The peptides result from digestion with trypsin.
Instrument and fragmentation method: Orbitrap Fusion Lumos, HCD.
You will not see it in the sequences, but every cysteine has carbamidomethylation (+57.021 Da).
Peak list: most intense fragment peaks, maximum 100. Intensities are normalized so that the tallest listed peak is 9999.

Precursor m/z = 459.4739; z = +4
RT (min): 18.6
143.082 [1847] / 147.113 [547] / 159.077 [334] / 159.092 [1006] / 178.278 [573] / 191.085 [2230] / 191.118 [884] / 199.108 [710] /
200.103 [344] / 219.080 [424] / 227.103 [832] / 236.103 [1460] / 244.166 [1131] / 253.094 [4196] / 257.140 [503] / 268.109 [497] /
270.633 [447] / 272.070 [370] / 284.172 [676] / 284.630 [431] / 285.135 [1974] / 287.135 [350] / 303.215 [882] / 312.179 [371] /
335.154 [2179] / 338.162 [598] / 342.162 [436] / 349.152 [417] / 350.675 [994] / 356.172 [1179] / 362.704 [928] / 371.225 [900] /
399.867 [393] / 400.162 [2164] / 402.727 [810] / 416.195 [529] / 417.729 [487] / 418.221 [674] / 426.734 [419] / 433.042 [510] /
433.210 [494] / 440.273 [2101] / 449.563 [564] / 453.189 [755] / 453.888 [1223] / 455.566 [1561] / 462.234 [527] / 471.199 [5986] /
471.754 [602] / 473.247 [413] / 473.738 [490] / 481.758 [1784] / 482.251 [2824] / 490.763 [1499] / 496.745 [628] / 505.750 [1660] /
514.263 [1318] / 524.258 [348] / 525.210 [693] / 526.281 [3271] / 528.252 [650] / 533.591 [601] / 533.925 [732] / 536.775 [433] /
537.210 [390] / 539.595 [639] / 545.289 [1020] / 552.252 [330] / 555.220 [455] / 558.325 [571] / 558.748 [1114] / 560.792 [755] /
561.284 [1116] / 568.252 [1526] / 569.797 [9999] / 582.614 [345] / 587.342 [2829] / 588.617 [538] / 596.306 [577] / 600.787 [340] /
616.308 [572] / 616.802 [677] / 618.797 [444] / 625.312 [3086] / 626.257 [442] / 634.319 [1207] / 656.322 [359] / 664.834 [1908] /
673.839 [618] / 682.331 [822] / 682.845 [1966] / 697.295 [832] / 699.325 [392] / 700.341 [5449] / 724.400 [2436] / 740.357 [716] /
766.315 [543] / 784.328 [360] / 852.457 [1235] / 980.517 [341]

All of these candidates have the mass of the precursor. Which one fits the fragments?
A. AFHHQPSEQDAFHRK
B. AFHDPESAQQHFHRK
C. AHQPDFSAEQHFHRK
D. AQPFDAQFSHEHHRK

Answer: B, AFHDPESAQQHFHRK.

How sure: high, 99%
Fragment annotation: y_1+ = 147.11 | int SA = 159.08 | a_2+ = 191.12 | int PE-CO = 199.11 | int AQ = 200.10 | int PE = 227.10 | b_4++ = 236.10 | int HD = 253.09 | int FH-CO = 257.14 | b_5++ = 284.63 | int FH = 285.14 | int SAQ = 287.14 | y_2+ = 303.22 | b_3-H2O+ = 338.16 | b_6++ = 349.15 | b_3+ = 356.17 | y_5++ = 362.70 | int FHD = 400.16 | y_6-NH3++ = 418.22 | y_6++ = 426.73 | y_3+ = 440.27 | b_4-H2O+ = 453.19 | y_11+++ = 455.57 | b_4+ = 471.20 | y_7-NH3++ = 482.25 | y_7++ = 490.76 | y_8++ = 526.28 | y_13+++ = 539.60 | y_9-H2O++ = 560.79 | y_9-NH3++ = 561.28 | b_5+ = 568.25 | y_9++ = 569.80 | y_4+ = 587.34 | y_14+++ = 588.62 | y_10-H2O++ = 625.31 | y_10++ = 634.32 | y_11-H2O++ = 673.84 | y_11++ = 682.85 | b_6+ = 697.30 | y_5+ = 724.40 | y_12++ = 740.36 | b_7-H2O+ = 766.32 | b_7+ = 784.33 | y_6+ = 852.46 | y_7+ = 980.52